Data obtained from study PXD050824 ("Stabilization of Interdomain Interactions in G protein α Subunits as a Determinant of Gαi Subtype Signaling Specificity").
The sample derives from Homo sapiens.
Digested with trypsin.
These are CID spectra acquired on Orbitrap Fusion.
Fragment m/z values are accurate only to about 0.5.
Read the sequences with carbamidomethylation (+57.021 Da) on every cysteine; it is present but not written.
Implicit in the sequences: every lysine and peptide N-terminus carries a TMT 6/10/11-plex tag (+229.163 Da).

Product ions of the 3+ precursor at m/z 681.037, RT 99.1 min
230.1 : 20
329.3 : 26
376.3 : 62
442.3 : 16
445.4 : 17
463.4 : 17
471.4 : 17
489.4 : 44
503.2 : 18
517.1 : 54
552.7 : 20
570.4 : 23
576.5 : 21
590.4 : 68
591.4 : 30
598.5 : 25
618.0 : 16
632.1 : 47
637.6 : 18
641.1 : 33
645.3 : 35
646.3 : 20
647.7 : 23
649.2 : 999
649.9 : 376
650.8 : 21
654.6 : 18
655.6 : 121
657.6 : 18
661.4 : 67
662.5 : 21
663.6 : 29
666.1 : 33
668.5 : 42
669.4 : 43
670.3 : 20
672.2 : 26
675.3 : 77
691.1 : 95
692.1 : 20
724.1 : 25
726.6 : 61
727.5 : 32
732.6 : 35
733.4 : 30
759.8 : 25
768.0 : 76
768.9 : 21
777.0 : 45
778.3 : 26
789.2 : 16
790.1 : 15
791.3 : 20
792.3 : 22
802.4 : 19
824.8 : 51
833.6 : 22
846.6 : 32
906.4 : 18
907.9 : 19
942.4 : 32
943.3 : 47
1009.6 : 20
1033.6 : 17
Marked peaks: 376.3 y1+ | 489.4 y2+ | 590.4 y3+ | 732.6 y5+ | 846.6 y6+ | 1009.6 y7+ | 598.5 b8++ | 655.6 b9++ | 691.1 b10++ | 726.6 b11++ | 777.0 b12++ | 833.6 b13++ | 591.4 y3+ 13C
First choice: AFLSSHCYNAATIK (confidence 0.99)
Modified residues: only the fixed ones
Elemental formula: C86[13C]8H147N21[15N]2O25S
Theoretical neutral mass: 2040.0868 Da
Explained intensity: 19%
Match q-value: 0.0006
From protein: Inhibitor of Bruton tyrosine kinase (IBTK, Q9P2D0)
Residues: 35-48
Measured neutral mass: 2040.089 Da
Order taken from the database: A1-C7